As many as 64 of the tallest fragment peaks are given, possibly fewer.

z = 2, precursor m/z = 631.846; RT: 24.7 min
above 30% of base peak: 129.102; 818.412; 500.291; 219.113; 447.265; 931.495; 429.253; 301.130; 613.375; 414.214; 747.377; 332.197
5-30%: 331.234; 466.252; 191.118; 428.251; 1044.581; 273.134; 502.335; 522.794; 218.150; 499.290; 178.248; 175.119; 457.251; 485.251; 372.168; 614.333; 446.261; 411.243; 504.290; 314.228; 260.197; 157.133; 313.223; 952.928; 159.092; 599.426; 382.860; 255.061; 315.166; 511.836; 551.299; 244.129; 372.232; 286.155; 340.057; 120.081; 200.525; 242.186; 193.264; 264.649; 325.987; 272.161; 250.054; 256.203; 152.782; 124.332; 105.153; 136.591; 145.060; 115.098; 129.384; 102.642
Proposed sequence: AFILANESNKR, probability 99%
Mods: none
Theoretical neutral mass: 1261.6779 Da
Bonds covered: 6 of 10
Precursor neutral mass: 1261.677 Da
Order taken from the database: A1-F2, N6-E7, S8-K10
Peak labels:
- 120.081: immonium F
- 175.119: y1+
- 191.118: a2+
- 219.113: b2+
- 332.197: b3+
- 457.251: y8-H2O++
- 466.252: y8++
- 504.290: y4+
- 522.794: y9++
- 747.377: y6+
- 818.412: y7+
- 931.495: y8+
- 1044.581: y9+

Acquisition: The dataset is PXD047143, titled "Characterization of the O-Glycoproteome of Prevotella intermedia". This one is from Prevotella intermedia ATCC 25611 = DSM 20706. Cleaved with trypsin. Instrument for these spectra: Orbitrap Fusion Lumos.